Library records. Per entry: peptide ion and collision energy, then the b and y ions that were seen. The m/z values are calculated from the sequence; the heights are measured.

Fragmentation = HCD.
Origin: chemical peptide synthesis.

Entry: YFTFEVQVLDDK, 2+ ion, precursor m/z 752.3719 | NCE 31
1193.605 (999)(y10) 311.139 (971)(b2)
945.489 (639)(y8) 816.446 (637)(y7)
490.251 (624)(y4) 1092.557 (580)(y9)
262.140 (487)(y2) 589.319 (483)(y5)
377.167 (465)(y3) 717.378 (407)(y6)
412.187 (361)(b3) 147.113 (127)(y1)
1340.673 (105)(y11) 688.298 (37)(b5)
546.782 (34)(y9^2) 559.255 (22)(b4)
915.425 (17)(b7) 787.366 (17)(b6)
473.248 (15)(y8^2) 597.306 (9)(y10^2)

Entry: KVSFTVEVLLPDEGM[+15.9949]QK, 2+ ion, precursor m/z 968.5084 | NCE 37
820.351 (999)(y7) 479.228 (332)(y4)
608.271 (322)(y5) 933.435 (214)(y8)
228.171 (190)(b2) 890.498 (180)(b8)
791.430 (168)(b7) 1003.582 (165)(b9)
275.171 (145)(y2) 147.113 (144)(y1)
662.387 (137)(b6) 315.203 (127)(b3)
563.319 (104)(b5) 723.298 (104)(y6)
462.271 (87)(b4) 1046.519 (75)(y9)
1116.666 (63)(b10)

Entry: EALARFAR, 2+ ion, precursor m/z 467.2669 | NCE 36
175.119 (999)(y1) 402.746 (916)(y7^2)
201.087 (662)(b2) 393.224 (604)(y3)
541.309 (229)(b5) 759.415 (215)(b7)
246.156 (192)(y2) 367.227 (173)(y6^2)
314.171 (143)(b3) 688.378 (143)(b6)
310.685 (109)(y5^2) 620.363 (75)(y5)
275.166 (48)(y4^2) 549.326 (30)(y4)
733.447 (29)(y6) 385.208 (28)(b4)

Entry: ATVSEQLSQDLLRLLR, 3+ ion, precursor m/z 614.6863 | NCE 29
785.949 (999)(y13^2) 835.483 (429)(y14^2)
742.433 (240)(y12^2) 677.912 (223)(y11^2)
557.341 (189)(y9^2) 613.883 (172)(y10^2)
173.092 (103)(b2) 777.928 (44)(b14^2)
886.007 (25)(y15^2) 175.119 (21)(y1)
359.193 (21)(b4) 513.825 (20)(y8^2)
392.282 (17)(y6^2) 783.556 (13)(y6)
272.160 (8)(b3) 449.795 (7)(y7^2)
488.235 (7)(b5) 616.294 (6)(b6)
729.378 (5)(b7) 401.287 (5)(y3)
335.740 (4)(y5^2) 288.203 (2)(y2)